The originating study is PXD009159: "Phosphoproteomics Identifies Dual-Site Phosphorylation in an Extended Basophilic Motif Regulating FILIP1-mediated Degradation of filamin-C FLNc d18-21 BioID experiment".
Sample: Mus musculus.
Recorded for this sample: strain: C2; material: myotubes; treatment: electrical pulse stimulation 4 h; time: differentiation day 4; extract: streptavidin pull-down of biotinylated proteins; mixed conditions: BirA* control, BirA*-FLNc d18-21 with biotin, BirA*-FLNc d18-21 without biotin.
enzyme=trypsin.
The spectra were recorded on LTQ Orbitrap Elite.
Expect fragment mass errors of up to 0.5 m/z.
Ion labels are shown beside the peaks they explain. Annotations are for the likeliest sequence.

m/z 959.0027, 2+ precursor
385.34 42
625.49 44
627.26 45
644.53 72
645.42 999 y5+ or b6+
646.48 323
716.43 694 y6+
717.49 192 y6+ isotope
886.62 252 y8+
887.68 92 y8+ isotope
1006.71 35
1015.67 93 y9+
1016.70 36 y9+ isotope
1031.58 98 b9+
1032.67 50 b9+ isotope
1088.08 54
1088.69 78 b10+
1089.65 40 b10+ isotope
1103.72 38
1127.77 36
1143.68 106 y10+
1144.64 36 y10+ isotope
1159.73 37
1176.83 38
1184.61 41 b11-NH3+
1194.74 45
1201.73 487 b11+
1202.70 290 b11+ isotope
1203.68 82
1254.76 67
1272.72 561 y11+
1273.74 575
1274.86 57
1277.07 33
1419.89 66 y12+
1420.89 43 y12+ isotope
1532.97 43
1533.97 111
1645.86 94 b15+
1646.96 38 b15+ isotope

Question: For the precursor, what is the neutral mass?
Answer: Applying (m/z − 1.00728) × 2 yields 1915.991 Da.

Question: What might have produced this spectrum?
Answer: AALELFEQEGLAPYLSR(+10) (near certain, 99%)

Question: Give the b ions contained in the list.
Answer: b9, b10, b11 and b15.

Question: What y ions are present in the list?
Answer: y6, y8, y9, y10, y11 and y12.